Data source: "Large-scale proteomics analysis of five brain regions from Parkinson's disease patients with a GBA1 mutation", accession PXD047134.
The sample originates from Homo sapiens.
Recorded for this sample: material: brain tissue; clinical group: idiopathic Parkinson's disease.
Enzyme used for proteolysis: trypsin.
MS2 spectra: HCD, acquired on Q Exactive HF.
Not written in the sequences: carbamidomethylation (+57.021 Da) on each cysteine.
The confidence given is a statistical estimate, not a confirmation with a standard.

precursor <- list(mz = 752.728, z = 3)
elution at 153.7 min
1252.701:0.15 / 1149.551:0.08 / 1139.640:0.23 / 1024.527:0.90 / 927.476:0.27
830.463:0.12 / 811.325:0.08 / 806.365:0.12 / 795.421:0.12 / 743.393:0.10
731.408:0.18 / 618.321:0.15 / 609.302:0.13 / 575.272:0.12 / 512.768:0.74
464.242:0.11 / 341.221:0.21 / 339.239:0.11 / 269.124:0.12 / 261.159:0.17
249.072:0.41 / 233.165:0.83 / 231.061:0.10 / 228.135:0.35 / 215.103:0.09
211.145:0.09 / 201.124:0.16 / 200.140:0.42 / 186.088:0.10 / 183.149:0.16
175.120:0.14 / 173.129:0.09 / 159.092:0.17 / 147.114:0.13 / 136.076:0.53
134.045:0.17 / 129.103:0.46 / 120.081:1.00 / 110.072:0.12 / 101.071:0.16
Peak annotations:
y1 134.045
y2 249.072
b2 228.135
b3 341.221
b10 1139.640
b11 1252.701
y2-H2O 231.061
a2 200.140
Imm-Q 101.071
Possible sequences:
- NIILEEGKEILVGDVGQTVDD	90%
Elemental formula: C97H162N24O37
Calculated mass: 2255.1533 Da
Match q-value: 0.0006
Protein match: Cofilin-1 (CFL1, P23528)
Residues: 46-66
Termini: one end was not made by the enzyme